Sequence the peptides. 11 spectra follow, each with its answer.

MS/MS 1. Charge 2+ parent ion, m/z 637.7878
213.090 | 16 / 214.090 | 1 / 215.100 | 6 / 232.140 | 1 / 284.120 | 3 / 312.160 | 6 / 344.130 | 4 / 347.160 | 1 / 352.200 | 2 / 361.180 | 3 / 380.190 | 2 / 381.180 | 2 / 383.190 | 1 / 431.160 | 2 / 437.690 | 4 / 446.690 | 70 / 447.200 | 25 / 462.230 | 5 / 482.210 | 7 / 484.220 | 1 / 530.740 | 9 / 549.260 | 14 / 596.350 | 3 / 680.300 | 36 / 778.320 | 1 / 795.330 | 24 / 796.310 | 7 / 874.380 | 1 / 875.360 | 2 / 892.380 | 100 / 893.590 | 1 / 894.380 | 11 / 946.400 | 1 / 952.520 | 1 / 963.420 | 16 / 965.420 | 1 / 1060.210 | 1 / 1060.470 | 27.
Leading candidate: DVPAPDMSTGER (0.99)
Calculated mass: 1273.5609 Da | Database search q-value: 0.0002 | Organism: Rattus norvegicus | Neutral mass: 1273.561 Da
Peak identities: 215.10 = b2 | 312.16 = b3 | 361.18 = y3 | 383.19 = b4 | 431.16 = int(PDMS) | 437.69 = y8-H2O++ | 446.69 = y8++ | 462.23 = y4 | 482.21 = y9++ | 530.74 = y10++ | 549.26 = y5 | 680.30 = y6 | 795.33 = y7 | 874.38 = y8-H2O | 875.36 = y8-NH3 | 892.38 = y8 | 946.40 = y9-NH3 | 963.42 = y9 | 1060.47 = y10

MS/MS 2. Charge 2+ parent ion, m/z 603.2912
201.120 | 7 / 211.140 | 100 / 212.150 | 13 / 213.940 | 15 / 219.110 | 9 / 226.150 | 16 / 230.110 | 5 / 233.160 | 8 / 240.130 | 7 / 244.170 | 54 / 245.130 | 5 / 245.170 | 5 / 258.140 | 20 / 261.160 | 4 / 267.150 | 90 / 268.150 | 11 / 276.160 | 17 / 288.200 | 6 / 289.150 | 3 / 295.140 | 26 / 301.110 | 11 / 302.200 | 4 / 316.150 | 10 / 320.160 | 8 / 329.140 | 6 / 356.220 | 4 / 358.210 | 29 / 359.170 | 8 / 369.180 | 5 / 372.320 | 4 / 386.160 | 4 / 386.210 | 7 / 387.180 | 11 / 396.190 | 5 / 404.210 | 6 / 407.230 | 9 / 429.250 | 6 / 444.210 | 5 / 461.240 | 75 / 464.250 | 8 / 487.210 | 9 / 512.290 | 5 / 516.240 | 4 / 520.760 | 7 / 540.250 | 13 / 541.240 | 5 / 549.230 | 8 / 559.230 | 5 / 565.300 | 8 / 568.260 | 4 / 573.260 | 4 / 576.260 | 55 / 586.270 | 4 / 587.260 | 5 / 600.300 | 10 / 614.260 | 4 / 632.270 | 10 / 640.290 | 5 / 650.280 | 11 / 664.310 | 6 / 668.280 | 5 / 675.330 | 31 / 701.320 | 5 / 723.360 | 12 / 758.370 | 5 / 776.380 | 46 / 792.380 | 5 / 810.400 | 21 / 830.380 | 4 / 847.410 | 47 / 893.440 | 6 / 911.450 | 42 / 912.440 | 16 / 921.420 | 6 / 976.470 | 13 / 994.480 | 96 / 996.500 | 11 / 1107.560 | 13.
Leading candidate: FFTSGTTGYPK (0.90)
Calculated mass: 1204.5764 Da | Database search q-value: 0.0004 | Neutral mass: 1204.568 Da
Peak identities: 244.17 = y2 | 267.15 = a2 | 295.14 = b2 | 396.19 = b3 | 407.23 = y3 | 464.25 = y4 | 520.76 = y10-H2O++ | 540.25 = b5 | 565.30 = y5 | 723.36 = y7 | 792.38 = y8-H2O | 810.40 = y8 | 893.44 = y9-H2O | 911.45 = y9

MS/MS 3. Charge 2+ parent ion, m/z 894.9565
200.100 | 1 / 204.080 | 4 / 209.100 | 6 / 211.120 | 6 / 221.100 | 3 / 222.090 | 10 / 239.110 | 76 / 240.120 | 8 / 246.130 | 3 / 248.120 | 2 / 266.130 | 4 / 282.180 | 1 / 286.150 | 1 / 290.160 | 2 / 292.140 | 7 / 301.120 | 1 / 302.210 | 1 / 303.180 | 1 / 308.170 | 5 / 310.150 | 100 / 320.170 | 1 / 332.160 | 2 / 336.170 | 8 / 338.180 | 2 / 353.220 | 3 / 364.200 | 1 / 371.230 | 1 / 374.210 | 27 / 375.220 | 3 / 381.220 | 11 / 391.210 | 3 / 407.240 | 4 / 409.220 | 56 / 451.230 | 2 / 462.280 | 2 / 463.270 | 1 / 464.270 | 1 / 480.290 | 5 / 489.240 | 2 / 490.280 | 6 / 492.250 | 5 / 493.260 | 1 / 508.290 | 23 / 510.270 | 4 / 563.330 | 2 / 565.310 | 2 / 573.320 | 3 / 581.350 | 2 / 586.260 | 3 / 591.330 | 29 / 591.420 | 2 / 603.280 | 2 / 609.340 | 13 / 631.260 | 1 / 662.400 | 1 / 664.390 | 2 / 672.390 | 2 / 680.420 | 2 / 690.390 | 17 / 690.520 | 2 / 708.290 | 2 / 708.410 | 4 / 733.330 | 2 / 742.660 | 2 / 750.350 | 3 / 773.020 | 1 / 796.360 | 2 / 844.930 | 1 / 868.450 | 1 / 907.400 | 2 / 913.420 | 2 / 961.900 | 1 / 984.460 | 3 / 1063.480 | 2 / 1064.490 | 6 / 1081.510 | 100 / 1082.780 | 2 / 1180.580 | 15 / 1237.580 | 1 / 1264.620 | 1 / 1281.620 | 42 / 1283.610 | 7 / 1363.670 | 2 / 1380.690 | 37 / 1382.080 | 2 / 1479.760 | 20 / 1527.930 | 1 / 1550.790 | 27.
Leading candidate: THAVVTVPAYFNDAQR (0.99)
Calculated mass: 1787.8955 Da | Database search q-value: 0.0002 | Organism: Rattus norvegicus | Neutral mass: 1787.898 Da
Peak identities: 211.12 = a2 | 221.10 = b2-H2O | 239.11 = b2 | 286.15 = y2-NH3 | 292.14 = b3-H2O | 303.18 = y2 | 308.17 = int(HAV) | 310.15 = b3 | 332.16 = int(PAY) | 371.23 = int(AVVT) | 374.21 = y3 | 391.21 = b4-H2O | 407.24 = int(HAVV) | 409.22 = b4 | 480.29 = a5 | 489.24 = y4 | 490.28 = b5-H2O | 508.29 = b5 | 586.26 = y5-NH3 | 591.33 = b6-H2O | 603.28 = y5 | 609.34 = b6 | 690.39 = b7-H2O | 708.41 = b7 | 733.33 = y6-NH3 | 750.35 = y6 | 913.42 = y7 | 984.46 = y8 | 1063.48 = y9-H2O | 1064.49 = y9-NH3 | 1081.51 = y9 | 1180.58 = y10 | 1264.62 = y11-NH3 | 1281.62 = y11 | 1363.67 = y12-NH3 | 1380.69 = y12 | 1479.76 = y13 | 1550.79 = y14

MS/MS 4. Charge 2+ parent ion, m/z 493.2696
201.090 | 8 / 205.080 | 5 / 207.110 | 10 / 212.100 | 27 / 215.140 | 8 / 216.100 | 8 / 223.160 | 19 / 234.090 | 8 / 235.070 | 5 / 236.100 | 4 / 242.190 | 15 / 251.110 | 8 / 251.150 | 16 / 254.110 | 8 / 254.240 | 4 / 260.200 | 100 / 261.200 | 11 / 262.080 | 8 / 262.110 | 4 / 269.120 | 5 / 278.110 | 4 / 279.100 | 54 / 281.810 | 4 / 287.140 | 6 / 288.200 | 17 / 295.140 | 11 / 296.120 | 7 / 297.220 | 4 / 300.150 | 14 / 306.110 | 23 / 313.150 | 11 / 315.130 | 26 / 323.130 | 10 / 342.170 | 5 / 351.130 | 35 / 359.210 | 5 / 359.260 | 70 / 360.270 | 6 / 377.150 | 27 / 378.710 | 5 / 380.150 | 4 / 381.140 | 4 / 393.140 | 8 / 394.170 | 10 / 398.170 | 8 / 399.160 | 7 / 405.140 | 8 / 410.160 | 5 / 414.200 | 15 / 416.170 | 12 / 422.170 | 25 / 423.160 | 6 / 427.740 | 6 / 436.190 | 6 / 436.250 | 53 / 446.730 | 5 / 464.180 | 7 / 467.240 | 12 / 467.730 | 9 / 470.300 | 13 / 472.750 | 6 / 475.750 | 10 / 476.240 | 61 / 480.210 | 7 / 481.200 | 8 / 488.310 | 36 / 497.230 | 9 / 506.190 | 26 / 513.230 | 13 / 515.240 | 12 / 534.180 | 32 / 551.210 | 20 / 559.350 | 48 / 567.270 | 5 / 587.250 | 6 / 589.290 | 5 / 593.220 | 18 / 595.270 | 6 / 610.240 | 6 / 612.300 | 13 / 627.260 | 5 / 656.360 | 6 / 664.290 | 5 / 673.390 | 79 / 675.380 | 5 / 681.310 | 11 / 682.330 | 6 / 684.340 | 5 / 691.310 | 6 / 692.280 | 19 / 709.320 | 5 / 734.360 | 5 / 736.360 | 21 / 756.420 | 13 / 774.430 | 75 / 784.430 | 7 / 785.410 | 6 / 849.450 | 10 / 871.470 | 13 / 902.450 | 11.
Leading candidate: NPTNAEVLK (0.99)
Calculated mass: 984.5240 Da | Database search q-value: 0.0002 | Neutral mass: 984.525 Da
Peak identities: 212.10 = b2 | 260.20 = y2 | 295.14 = b3-H2O | 296.12 = b3-NH3 | 313.15 = b3 | 315.13 = int(NAE) | 359.26 = y3 | 378.71 = y7-H2O++ | 410.16 = b4-NH3 | 414.20 = int(NAEV) | 427.74 = y8-NH3++ | 436.25 = y8++ | 470.30 = y4-H2O | 481.20 = b5-NH3 | 488.31 = y4 | 513.23 = int(PTNAE) | 559.35 = y5 | 610.24 = b6-NH3 | 612.30 = int(PTNAEV) | 656.36 = y6-NH3 | 673.39 = y6 | 709.32 = b7-NH3 | 756.42 = y7-H2O | 774.43 = y7

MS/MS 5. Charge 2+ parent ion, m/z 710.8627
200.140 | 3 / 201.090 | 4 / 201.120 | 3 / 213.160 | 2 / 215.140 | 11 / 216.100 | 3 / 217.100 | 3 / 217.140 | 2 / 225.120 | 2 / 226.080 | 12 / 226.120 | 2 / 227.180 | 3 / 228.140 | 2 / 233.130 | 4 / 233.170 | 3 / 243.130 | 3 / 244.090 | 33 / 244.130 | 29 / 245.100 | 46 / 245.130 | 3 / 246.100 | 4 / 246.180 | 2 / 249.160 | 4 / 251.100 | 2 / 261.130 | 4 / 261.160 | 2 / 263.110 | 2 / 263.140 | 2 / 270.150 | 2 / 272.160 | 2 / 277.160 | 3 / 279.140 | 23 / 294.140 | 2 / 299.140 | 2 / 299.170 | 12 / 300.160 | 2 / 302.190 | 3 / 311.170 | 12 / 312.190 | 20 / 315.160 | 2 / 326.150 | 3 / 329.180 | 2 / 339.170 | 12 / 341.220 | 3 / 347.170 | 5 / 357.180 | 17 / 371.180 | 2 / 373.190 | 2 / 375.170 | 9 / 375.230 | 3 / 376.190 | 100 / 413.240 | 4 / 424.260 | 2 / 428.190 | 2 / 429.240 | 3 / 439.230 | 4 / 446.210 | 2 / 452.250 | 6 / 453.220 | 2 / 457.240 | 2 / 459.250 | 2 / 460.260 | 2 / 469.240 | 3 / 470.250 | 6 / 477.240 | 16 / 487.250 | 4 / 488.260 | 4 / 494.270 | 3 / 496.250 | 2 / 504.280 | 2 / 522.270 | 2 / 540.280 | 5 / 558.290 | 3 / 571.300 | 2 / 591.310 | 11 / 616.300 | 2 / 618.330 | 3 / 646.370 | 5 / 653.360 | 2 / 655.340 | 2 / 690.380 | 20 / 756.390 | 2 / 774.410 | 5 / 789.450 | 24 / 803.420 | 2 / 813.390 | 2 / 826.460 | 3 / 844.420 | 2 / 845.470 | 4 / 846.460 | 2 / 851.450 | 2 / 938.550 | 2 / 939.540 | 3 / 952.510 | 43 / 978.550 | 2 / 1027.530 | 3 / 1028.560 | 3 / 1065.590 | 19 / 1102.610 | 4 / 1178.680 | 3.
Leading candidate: SVGMIAGGTGITPM[Oxidation]L (0.90); or SVGMIAGGTGITP[Oxidation]ML (0.05)
Calculated mass: 1419.7102 Da | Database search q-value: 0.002 | Organism: Rattus norvegicus | Neutral mass: 1419.711 Da
Peak identities, assuming the first: 215.14 = y2-CH4SO | 216.10 = int(GGT) | 226.12 = b3-H2O | 244.13 = b3 | 261.13 = y2-H2O | 272.16 = int(TGI) | 279.14 = y2 | 299.17 = int(IAGG) | 312.19 = y3-CH4SO | 373.19 = int(GMIA) | 375.17 = b4 | 376.19 = y3 | 413.24 = y4-CH4SO | 460.26 = a5 | 470.25 = b5-H2O | 477.24 = y4 | 488.26 = b5 | 616.30 = b7 | 813.39 = b10-H2O | 844.42 = y9-H2O | 1027.53 = b12-H2O | 1028.56 = y11-H2O

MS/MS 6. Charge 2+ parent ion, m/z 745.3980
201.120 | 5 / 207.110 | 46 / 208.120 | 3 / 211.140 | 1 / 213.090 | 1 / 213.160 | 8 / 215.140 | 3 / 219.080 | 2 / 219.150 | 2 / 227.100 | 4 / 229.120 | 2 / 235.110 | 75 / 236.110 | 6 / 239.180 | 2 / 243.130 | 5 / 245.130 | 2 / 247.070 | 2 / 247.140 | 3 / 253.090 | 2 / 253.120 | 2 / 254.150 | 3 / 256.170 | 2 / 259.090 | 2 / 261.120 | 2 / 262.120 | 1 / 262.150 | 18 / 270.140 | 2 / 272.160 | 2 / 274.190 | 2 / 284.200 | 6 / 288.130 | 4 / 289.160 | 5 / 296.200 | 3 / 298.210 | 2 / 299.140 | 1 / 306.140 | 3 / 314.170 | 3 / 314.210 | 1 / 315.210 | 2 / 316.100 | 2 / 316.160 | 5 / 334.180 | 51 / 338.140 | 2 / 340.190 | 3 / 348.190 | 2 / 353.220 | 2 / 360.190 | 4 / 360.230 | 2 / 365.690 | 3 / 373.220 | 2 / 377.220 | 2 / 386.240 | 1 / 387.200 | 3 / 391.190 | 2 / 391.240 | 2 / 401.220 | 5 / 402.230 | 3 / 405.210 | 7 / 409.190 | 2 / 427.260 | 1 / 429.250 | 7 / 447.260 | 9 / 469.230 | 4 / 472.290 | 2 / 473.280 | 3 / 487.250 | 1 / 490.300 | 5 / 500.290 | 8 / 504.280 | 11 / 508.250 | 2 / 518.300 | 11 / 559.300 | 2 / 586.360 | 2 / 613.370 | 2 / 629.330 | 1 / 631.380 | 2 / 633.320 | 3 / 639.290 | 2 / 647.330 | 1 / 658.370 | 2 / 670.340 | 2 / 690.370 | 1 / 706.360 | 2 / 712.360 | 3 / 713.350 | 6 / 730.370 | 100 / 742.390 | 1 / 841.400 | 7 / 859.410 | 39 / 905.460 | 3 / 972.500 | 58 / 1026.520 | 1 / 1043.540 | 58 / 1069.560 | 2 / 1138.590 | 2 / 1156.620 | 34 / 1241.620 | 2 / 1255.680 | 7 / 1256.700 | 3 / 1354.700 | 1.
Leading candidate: SFVLALEPELESR (0.99)
Calculated mass: 1488.7824 Da | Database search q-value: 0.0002 | Organism: Rattus norvegicus | Neutral mass: 1488.781 Da
Peak identities: 207.11 = a2 | 213.16 = int(VL) | 235.11 = b2 | 262.15 = y2 | 298.21 = int(LAL) | 314.17 = int(ALE) | 316.16 = b3-H2O | 334.18 = b3 | 360.23 = int(FVL) | 365.69 = y6++ | 391.19 = y3 | 429.25 = b4-H2O | 447.26 = b4 | 469.23 = int(LEPE) | 487.25 = y4-NH3 | 490.30 = a5 | 500.29 = b5-H2O | 504.28 = y4 | 518.30 = b5 | 613.37 = b6-H2O | 631.38 = b6 | 633.32 = y5 | 712.36 = y6-H2O | 713.35 = y6-NH3 | 730.37 = y6 | 841.40 = y7-H2O | 859.41 = y7 | 972.50 = y8 | 1026.52 = y9-NH3 | 1043.54 = y9 | 1138.59 = y10-H2O | 1156.62 = y10 | 1255.68 = y11

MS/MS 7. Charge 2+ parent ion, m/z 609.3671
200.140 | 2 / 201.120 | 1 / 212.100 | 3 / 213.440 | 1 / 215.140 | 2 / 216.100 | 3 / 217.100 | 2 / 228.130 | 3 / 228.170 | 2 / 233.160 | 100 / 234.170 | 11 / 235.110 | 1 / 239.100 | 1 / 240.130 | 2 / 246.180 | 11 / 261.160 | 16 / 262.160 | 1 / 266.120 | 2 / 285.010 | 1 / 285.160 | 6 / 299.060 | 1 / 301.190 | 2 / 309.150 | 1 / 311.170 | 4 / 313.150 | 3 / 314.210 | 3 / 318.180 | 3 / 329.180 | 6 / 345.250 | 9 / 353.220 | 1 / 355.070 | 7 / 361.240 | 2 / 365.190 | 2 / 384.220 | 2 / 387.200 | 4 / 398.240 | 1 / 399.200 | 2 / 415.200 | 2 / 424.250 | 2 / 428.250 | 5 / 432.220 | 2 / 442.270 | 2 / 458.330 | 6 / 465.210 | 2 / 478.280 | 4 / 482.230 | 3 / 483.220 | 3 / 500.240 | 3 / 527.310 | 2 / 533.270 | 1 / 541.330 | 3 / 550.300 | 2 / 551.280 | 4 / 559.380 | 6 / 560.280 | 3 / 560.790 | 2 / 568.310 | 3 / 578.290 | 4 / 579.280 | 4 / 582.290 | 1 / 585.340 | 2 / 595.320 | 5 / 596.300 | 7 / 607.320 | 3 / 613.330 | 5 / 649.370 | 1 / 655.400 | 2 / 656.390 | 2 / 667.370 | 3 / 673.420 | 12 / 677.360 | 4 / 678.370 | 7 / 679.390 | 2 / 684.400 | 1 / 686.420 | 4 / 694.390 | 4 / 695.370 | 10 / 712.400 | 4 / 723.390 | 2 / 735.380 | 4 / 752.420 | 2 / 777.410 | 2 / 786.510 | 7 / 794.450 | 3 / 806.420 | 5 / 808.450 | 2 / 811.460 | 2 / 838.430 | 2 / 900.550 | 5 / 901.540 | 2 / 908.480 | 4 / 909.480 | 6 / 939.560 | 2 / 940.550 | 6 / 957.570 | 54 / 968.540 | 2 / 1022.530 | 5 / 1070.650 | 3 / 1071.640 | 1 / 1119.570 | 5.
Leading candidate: FIGNLNTLVVK (0.99)
Calculated mass: 1216.7180 Da | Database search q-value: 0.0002 | Organism: Rattus norvegicus | Neutral mass: 1216.720 Da
Peak identities: 228.17 = y2-H2O | 246.18 = y2 | 261.16 = b2 | 311.17 = int(LNT-H2O) | 318.18 = b3 | 329.18 = int(LNT) | 345.25 = y3 | 398.24 = int(IGNL) | 399.20 = int(GNLN) | 415.20 = b4-NH3 | 428.25 = int(NTLV) | 432.22 = b4 | 442.27 = y8-NH3++ | 458.33 = y4 | 527.31 = y10-NH3++ | 559.38 = y5 | 656.39 = y6-NH3 | 673.42 = y6 | 786.51 = y7 | 900.55 = y8 | 939.56 = y9-H2O | 940.55 = y9-NH3 | 957.57 = y9 | 1070.65 = y10 | 1071.64 = b10

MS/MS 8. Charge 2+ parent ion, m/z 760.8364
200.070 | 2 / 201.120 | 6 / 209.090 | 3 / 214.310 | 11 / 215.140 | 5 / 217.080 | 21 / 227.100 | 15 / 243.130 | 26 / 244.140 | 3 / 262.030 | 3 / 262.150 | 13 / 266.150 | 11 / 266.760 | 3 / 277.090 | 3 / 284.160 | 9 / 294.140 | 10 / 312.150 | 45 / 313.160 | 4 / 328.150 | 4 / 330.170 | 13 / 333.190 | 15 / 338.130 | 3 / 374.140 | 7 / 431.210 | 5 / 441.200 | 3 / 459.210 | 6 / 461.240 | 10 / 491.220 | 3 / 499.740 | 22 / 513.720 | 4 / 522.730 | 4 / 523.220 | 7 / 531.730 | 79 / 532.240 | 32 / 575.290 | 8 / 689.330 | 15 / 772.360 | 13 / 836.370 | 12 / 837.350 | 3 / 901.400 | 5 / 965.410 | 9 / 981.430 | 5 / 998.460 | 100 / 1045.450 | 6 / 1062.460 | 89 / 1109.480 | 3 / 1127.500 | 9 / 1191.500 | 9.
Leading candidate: ESLEPEM[Oxidation]NNQASR (0.99)
Calculated mass: 1519.6573 Da | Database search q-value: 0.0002 | Organism: Rattus norvegicus | Neutral mass: 1519.658 Da
Peak identities: 209.09 = int(EP-H2O) | 217.08 = b2 | 227.10 = int(EP) | 244.14 = y2-H2O | 262.15 = y2 | 312.15 = b3-H2O | 330.17 = b3 | 333.19 = y3 | 374.14 = int(PEM[Oxidation]) | 431.21 = a4 | 441.20 = b4-H2O | 459.21 = b4 | 461.24 = y4 | 522.73 = y9-H2O++ | 523.22 = y9-NH3++ | 531.73 = y9++ | 575.29 = y5 | 689.33 = y6 | 836.37 = y7 | 965.41 = y8 | 998.46 = y9-CH4SO | 1045.45 = y9-NH3 | 1062.46 = y9 | 1127.50 = y10-CH4SO | 1191.50 = y10

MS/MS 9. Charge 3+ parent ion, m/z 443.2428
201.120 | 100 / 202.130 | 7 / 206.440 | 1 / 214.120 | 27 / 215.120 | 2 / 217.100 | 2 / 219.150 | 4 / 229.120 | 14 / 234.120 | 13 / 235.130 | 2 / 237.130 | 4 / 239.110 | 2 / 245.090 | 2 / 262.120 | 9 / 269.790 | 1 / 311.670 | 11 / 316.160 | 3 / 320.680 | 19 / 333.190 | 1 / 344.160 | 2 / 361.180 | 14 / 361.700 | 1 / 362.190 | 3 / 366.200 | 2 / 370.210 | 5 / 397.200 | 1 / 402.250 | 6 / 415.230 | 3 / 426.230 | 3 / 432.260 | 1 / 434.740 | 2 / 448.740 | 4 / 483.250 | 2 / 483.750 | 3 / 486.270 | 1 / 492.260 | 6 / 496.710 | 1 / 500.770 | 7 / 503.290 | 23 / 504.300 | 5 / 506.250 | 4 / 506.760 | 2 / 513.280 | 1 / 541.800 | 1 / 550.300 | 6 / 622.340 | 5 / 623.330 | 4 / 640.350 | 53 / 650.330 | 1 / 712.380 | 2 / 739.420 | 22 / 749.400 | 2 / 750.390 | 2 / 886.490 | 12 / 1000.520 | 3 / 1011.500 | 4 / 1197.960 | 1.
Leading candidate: DIVNFVHTNLR (0.99)
Calculated mass: 1326.7044 Da | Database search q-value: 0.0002 | Neutral mass: 1326.707 Da
Peak identities: 201.12 = a2 | 214.12 = int(VN) | 229.12 = b2 | 262.12 = int(NF) | 311.67 = y5-H2O++ | 320.68 = y5++ | 361.70 = y6-NH3++ | 370.21 = y6++ | 402.25 = y3 | 434.74 = y7-H2O++ | 486.27 = y4-NH3 | 492.26 = y8-NH3++ | 500.77 = y8++ | 503.29 = y4 | 541.80 = y9-NH3++ | 550.30 = y9++ | 622.34 = y5-H2O | 623.33 = y5-NH3 | 640.35 = y5 | 739.42 = y6 | 886.49 = y7 | 1000.52 = y8

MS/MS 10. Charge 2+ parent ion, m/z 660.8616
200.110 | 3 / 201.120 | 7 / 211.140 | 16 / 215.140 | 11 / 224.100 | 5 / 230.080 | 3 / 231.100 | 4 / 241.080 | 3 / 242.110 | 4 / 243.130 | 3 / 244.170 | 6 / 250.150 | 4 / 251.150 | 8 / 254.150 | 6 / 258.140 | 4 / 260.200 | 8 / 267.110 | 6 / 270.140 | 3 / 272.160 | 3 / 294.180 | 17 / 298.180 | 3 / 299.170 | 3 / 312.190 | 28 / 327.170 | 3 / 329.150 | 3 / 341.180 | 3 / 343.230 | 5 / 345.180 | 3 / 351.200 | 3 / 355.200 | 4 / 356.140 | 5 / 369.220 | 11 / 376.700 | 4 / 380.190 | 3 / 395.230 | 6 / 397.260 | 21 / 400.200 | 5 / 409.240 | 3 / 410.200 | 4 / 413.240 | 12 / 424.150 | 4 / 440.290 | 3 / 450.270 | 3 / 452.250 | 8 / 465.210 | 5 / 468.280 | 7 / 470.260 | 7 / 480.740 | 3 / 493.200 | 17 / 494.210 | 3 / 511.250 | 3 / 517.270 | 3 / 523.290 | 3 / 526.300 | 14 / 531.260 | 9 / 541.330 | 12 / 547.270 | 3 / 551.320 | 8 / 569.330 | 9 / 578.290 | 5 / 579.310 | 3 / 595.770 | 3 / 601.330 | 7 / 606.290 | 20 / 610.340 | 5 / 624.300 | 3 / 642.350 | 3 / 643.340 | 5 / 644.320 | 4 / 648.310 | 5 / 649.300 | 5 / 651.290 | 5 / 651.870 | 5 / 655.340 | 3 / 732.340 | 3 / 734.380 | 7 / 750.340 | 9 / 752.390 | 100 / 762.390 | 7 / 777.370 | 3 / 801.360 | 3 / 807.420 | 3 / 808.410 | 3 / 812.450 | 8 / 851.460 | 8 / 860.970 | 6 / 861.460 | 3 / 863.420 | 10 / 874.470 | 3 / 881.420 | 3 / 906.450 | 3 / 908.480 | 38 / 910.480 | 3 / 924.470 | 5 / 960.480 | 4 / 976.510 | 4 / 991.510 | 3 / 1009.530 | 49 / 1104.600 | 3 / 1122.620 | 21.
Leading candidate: TPLTGVPEEHIK (0.99)
Calculated mass: 1319.7085 Da | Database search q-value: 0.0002 | Organism: Rattus norvegicus | Neutral mass: 1319.709 Da
Peak identities: 215.14 = int(LT) | 251.15 = int(HI) | 254.15 = int(GVP) | 260.20 = y2 | 267.11 = int(EH) | 272.16 = int(LTG) | 294.18 = b3-H2O | 312.19 = b3 | 355.20 = int(TGVP) | 376.70 = y6++ | 380.19 = int(EHI) | 395.23 = b4-H2O | 397.26 = y3 | 413.24 = b4 | 452.25 = b5-H2O | 468.28 = int(PLTGV) | 470.26 = b5 | 493.20 = int(PEEH) | 526.30 = y4 | 531.26 = b10++ | 541.33 = a6 | 551.32 = b6-H2O | 569.33 = b6 | 601.33 = y11-H2O++ | 606.29 = int(PEEHI) | 610.34 = y11++ | 655.34 = y5 | 734.38 = y6-H2O | 752.39 = y6 | 851.46 = y7 | 906.45 = b9-H2O | 908.48 = y8 | 924.47 = b9 | 991.51 = y9-H2O | 1009.53 = y9 | 1104.60 = y10-H2O | 1122.62 = y10

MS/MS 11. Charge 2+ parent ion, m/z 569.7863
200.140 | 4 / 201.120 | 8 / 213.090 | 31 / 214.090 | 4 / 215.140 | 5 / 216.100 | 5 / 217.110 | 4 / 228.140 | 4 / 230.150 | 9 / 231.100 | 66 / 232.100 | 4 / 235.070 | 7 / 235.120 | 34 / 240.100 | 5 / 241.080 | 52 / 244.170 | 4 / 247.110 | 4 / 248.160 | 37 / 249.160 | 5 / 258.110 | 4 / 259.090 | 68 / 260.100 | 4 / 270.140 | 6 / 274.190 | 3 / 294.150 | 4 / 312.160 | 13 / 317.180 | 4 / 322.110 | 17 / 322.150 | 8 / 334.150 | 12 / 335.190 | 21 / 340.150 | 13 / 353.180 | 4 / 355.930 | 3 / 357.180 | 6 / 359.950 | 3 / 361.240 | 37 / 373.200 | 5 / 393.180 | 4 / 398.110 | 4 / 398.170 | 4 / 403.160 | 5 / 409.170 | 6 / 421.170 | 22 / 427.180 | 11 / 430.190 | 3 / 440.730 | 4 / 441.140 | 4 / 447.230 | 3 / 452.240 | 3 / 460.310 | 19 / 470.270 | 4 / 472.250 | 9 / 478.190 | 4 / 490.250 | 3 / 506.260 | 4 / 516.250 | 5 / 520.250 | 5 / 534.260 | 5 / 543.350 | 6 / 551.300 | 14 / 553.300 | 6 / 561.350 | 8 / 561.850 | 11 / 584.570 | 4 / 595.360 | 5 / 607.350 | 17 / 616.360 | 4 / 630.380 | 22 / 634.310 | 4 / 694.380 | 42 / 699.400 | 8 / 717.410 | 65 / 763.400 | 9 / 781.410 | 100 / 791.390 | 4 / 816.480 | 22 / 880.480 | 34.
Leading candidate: EEVSSM[Oxidation]VLTK (0.99)
Calculated mass: 1137.5587 Da | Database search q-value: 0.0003 | Neutral mass: 1137.558 Da
Peak identities: 215.14 = int(LT) | 230.15 = y2-H2O | 231.10 = a2 | 241.08 = b2-H2O | 247.11 = int(M[Oxidation]V) | 248.16 = y2 | 259.09 = b2 | 340.15 = b3-H2O | 361.24 = y3 | 427.18 = b4-H2O | 460.31 = y4 | 543.35 = y5-CH4SO | 607.35 = y5 | 630.38 = y6-CH4SO | 694.38 = y6 | 717.41 = y7-CH4SO | 763.40 = y7-H2O | 781.41 = y7 | 816.48 = y8-CH4SO | 880.48 = y8

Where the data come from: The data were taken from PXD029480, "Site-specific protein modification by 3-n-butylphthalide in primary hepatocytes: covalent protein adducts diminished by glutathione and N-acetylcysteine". Origin (species): Rattus norvegicus. The study compares the hepatotoxicity of 3-n-butylphthalide and its major metabolites in primary human and rat hepatocytes, and maps covalent protein adducts formed by the reactive metabolite 3-OH-NBP. It also tests whether glutathione or N-acetylcysteine reduces these adducts. The single deposited run appears to be a control sample from rat hepatocytes. The protease used was trypsin. Acquisition was done on Q Exactive HF-X.